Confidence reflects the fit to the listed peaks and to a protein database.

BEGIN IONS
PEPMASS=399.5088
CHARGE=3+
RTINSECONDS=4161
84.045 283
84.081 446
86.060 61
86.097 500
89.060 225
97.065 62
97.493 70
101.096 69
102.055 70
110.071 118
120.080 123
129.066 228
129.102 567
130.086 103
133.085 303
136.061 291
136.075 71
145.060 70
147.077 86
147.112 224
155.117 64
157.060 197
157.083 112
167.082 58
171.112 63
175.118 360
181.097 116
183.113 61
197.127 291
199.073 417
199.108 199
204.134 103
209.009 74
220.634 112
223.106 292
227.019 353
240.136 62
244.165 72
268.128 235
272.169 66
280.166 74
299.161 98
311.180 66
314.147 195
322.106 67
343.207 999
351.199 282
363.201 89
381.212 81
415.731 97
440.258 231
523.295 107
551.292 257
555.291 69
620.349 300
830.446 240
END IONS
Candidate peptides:
  TPS(+79.97)LPT(+79.97)PPAR, 0.70
  T(+79.97)PSLPT(+79.97)PPAR, 0.25
The fragments leave the site open.
From protein: Microtubule-associated protein tau (MAPT, P57786); Protein positions: 230-239; Organism: Macaca mulatta
Assigned peaks (first sequence): 343.207 [y3], 86.097 [immonium L/I], 175.118 [y1], 620.349 [y6-H3PO4], 268.128 [b3-H3PO4], 440.258 [y4], 199.108 [b2], 181.097 [b2-H2O], 220.634 [y4^2], 523.295 [y5-H3PO4], 381.212 [b4-H3PO4], 171.112 [a2]

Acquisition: Organisms in this study: Macaca mulatta and Rattus norvegicus. Sample conditions: material: dorsolateral prefrontal cortex; time: 25.3 years of age; age group: aged; extract: heat-stable fraction, TiO2 phosphopeptide enrichment. Proteins were cut into peptides with trypsin. Instrument = Q Exactive.